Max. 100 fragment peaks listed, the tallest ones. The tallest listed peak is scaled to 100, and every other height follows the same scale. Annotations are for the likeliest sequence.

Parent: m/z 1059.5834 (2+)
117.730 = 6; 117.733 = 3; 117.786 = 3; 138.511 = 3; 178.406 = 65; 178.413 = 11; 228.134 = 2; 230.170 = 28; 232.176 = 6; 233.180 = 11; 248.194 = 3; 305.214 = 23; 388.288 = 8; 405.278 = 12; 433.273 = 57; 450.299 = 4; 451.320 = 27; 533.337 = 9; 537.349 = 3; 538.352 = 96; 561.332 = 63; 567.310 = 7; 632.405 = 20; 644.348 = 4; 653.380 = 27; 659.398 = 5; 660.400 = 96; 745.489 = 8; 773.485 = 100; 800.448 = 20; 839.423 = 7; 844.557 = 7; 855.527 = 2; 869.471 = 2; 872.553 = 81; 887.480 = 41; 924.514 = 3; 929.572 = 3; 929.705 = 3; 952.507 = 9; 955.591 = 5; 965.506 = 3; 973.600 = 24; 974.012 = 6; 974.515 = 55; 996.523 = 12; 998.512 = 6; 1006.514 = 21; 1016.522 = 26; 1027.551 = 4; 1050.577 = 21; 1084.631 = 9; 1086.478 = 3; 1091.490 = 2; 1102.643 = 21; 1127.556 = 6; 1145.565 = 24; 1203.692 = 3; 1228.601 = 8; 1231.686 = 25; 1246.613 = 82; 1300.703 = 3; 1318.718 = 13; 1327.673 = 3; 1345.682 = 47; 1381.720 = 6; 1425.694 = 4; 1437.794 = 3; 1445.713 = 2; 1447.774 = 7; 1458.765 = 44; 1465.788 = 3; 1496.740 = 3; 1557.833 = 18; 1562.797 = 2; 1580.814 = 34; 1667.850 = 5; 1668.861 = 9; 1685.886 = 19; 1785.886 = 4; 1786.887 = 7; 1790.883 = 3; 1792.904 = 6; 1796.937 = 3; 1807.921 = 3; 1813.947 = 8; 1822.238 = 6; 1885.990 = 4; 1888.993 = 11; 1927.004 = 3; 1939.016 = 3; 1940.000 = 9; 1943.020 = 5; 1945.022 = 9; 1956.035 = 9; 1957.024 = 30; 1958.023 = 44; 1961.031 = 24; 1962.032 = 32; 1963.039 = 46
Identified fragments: {"y1 +K(+304.21)": 451.32, "y2 +S": 538.35, "y3 +D": 653.38, "y4 +F": 800.45, "y5 +S": 887.48, "y6 +E": 1016.52, "y7 +E": 1145.57, "y8 +T": 1246.61, "y9 +V": 1345.68, "y10 +L": 1458.77, "y11 +V": 1557.83, "y12 +Q": 1685.89, "b1 +(+304.21)-Q": 433.27, "b2 +Q": 561.33, "b3 +V": 660.40, "b4 +L": 773.49, "b5 +V": 872.55, "b6 +T": 973.60, "b7 +E": 1102.64, "b8 +E": 1231.69, "b9 +S": 1318.72, "b10 +F": 1465.79, "b11 +D": 1580.81, "b12 +S": 1667.85, "y5-18": 869.47, "y6-18": 998.51, "y7-18": 1127.56, "y8-18": 1228.60, "y9-18": 1327.67, "y12-17": 1668.86, "b5-17": 855.53, "b6-18": 955.59, "b7-18": 1084.63, "b9-18": 1300.70, "b10-18": 1447.77, "b11-18": 1562.80, "a1": 405.28, "a2": 533.34, "a3": 632.41, "a4": 745.49, "a5": 844.56, "a8": 1203.69, "a10": 1437.79, "precursor-18^2": 1050.58, "int(QV)": 228.13, "cleaved tag": 305.21}
Best match: (+304.21)-QQVLVTEESFDSK(+304.21) (prob. 99%)
PTMs: a TMTpro tag on the N-terminus and a TMTpro tag on K13
Theoretical neutral mass: 2117.1501 Da
Precursor error: +1.0 ppm
Explained intensity: 67%
Bonds covered: 12 of 12
Source protein: Threonylcarbamoyladenosine tRNA methylthiotransferase (CDKAL1, Q5VV42)
Residues: 438-450
Species: Homo sapiens
Precursor neutral mass: 2117.152 Da

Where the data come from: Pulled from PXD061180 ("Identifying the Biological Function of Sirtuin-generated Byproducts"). Taxonomy: Homo sapiens. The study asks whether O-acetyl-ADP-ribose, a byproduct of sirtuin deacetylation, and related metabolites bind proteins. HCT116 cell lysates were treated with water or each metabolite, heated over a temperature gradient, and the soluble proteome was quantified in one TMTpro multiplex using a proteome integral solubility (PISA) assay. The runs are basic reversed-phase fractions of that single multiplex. The sample: strain: HCT116; material: cell lysate; extract: soluble fraction after 48-58 °C heat gradient; multiplexed treatments: water control, O-acetyl-ADP-ribose, ADP-ribose, nicotinamide, NAD, AMP (1 mM each). The peptides come from proteins digested with trypsin. The mass spectrometer used was Orbitrap Fusion Lumos, with HCD as the fragmentation method.